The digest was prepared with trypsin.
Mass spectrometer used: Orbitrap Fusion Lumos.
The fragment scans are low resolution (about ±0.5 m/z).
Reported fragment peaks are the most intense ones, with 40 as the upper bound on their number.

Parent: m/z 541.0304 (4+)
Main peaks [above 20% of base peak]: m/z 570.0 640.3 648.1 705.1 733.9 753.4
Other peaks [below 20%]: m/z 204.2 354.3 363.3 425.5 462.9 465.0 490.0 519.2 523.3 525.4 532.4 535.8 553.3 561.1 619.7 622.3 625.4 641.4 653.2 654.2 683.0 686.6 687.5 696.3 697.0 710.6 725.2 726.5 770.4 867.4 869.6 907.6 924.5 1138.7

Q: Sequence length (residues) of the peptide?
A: It contains 20 residues.

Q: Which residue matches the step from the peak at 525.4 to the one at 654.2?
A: That is a gap of 128.8, so it matches glutamate (E) (residue mass 129.0).

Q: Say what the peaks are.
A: y2 (204.2), b9^2 (462.9), y9^2 (519.2), y5 (525.4), b5 (553.3), y10^2 (570.0), y11^2 (619.7), b6-18 (622.3), b6 (640.3), b6 iso1 (641.4), y12^2 (648.1), y6 (654.2), y13^2 or b13^2 (705.1), y7 or b7 (753.4), b8 (867.4), b16^2 (869.6), b9-17 (907.6), b9 (924.5), y10 (1138.7)

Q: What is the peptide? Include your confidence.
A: SPRPDSLNGVTQRVETGYGK
Conf.: very high, 99%

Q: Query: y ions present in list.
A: y2, y5, y6, y9, y10, y11 and y12.